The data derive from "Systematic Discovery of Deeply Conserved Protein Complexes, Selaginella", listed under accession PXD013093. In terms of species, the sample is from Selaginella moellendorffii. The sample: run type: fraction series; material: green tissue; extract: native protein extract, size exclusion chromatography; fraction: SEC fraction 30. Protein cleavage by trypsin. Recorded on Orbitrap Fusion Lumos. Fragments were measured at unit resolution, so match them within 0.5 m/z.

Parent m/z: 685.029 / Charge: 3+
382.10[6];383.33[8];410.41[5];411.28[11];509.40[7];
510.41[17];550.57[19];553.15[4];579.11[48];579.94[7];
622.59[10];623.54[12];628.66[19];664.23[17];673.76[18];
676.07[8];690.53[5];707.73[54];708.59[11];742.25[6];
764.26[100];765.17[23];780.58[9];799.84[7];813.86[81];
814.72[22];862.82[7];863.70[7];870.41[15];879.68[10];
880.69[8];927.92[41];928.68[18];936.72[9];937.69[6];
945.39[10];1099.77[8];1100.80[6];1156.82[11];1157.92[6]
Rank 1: QADIVISAVGPAQIHDQYK
Assignment confidence: secure
Not ruled out: none close
Calculated monoisotopic mass: 2052.0640 Da; Intensity explained: 66%; Bonds covered: 10 of 18; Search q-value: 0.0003; From protein: NmrA-like domain-containing protein (SELMODRAFT_159626, D8SZ88); Neutral mass: 2052.065 Da
Fragment ions: b(4)-NH3 = 411.28; b(5)-H2O = 509.40; y(9)^2 = 550.57; y(10)^2 = 579.11; y(11)^2 = 628.66; y(12)^2 = 664.23; y(5) = 690.53; y(13)^2 = 707.73; y(14)^2 = 764.26; y(15)^2 = 813.86; y(16)^2 = 870.41; y(17)^2 = 927.92; b(18)-H2O^2 or b(18)-NH3^2 = 945.39; y(9) = 1099.77; y(9) iso1 = 1100.80; y(10) = 1156.82; y(10) iso1 = 1157.92